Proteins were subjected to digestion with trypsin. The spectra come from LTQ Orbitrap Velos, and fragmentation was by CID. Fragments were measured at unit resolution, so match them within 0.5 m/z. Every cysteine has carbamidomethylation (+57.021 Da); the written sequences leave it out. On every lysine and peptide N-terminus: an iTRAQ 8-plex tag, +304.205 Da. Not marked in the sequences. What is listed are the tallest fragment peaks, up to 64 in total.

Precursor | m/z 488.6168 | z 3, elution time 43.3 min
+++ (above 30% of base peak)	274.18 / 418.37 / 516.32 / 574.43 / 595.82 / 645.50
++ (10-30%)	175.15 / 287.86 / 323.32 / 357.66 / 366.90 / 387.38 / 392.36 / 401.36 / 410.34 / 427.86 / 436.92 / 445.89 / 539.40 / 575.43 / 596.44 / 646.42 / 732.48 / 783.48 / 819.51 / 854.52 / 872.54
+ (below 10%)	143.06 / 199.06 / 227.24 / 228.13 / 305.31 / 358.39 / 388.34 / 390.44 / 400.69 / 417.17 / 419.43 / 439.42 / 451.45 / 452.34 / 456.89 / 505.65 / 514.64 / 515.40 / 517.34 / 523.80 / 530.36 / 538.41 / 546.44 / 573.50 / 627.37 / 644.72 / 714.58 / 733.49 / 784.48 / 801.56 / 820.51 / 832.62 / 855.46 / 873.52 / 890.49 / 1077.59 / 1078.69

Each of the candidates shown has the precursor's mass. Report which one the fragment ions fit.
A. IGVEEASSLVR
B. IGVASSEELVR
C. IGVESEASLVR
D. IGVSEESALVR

B, which is IGVASSEELVR. Matched fragment ions of the b and y series: 10 for A, 16 for B, 9 for C and 9 for D.

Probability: 99%
Fragment assignments:
175.15	y1
274.18	y2
387.38	y3
516.32	y4
323.32	y5++
890.49	y8
445.89	y8++
523.80	y10++
418.37	b1
574.43	b3
287.86	b3++
1077.59	b8
539.40	b8++
595.82	b9++
872.54	y8-H2O
436.92	y8-H2O++
530.36	b8-H2O++
390.44	a1
546.44	a3
366.90	y6++ or b5++
401.36	b6-H2O++ or y7-H2O++
410.34	y7++ or b6++
732.48	y6 or b5
819.51	y7 or b6
388.34	y3 isotope
419.43	b1 isotope
517.34	y4 isotope
575.43	b3 isotope
1078.69	b8 isotope